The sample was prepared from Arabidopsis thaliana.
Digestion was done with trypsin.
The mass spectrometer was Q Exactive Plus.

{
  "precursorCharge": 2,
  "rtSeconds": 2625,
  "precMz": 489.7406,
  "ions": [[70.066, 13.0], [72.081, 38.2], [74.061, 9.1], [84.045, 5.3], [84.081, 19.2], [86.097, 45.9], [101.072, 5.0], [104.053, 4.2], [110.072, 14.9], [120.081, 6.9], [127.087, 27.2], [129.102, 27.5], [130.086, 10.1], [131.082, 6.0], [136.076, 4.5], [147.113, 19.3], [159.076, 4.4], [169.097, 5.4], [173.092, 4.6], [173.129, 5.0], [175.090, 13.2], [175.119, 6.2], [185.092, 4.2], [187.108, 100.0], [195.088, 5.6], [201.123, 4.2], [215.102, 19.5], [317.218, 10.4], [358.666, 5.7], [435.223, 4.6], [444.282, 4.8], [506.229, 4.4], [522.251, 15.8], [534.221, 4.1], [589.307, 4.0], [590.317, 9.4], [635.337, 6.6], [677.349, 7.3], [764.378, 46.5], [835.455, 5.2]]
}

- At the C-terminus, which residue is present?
  K (lysine).

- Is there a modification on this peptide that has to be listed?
  None to report.

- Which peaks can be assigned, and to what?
  * 147.113 = y1
* 317.218 = y3
* 590.317 = y6
* 677.349 = y7
* 764.378 = y8
* 215.102 = b2
* 129.102 = y1-H2O
* 130.086 = y1-NH3
* 187.108 = a2
* 131.082 = int(SA-CO)
* 159.076 = int(SA)
* 72.081 = imm. V
* 84.081 = imm. K-NH3
* 86.097 = imm. L/I

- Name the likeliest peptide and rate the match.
    DVSSSADGLK (99%)
Probable second peptide in the scan: AMGHHVTVISSSNK, 3+, precursor 489.92. Ions: y4 435.223, y5 522.251, b5 534.221, y6 635.337, y8 835.455